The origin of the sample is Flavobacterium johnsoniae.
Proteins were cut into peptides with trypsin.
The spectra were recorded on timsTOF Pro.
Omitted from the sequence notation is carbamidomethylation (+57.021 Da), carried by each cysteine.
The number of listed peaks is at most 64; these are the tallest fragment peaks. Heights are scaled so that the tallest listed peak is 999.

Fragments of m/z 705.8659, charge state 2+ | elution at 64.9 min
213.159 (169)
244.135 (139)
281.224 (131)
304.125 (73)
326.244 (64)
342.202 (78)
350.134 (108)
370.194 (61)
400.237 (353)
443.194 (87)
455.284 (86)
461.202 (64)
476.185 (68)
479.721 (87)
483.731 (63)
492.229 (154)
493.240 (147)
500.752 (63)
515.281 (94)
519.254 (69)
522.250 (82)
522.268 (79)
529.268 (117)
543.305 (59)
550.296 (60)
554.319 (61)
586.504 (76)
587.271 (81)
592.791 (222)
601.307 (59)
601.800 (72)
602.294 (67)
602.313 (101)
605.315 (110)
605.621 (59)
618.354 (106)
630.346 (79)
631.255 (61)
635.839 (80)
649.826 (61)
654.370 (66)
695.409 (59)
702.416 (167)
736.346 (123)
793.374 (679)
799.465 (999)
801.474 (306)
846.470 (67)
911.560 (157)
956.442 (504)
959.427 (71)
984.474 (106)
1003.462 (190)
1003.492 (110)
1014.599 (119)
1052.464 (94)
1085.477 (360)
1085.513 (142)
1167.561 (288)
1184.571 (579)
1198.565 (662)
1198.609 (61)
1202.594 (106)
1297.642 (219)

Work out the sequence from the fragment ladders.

The precursor has m/z 705.8659 and charge 2+, which gives a neutral mass of 1409.717 Da.

y ladder, starting at 19.018 for water plus a proton, read from the C-terminus:
y(n) 492.229: +473.211 = unidentified residues
y(n) 605.315: +113.086 = L/I
y(n) 736.346: +131.031 = M
y(n) 793.374: +57.028 = G
y(n) 956.442: +163.068 = Y
y(n) 1085.477: +129.035 = E
y(n) 1198.565: +113.088 = L/I
y(n) 1297.642: +99.077 = V
Interval from the last y ion to the full peptide (MH+): 113.08 = L/I

Stepping through the b ions from the N-terminus, beginning from a proton (1.007):
b2 213.159: +212.152 = a gap, perhaps L/I + V
b3 326.244: +113.085 = L/I
b4 455.284: +129.040 = E
b5 618.354: +163.070 = Y

The steps fix LVLEYGML<473.211>, where a mass stands for residues that they leave open. L stands for leucine or isoleucine, which have the same mass.

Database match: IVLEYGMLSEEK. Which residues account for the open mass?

473.211 = SEEK (calculated 473.212)
Peptide mass: 1409.711 Da (calculated).

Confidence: 99%
Identified fragments: y7 793.374; y10 1198.565; y8 956.442; y9 1085.477; y11 1297.642; b2 213.159; y4 492.229; y6 736.346; y5 605.315; EYG internal 350.134; b5 618.354; b4 455.284; VLE internal 342.202; b3 326.244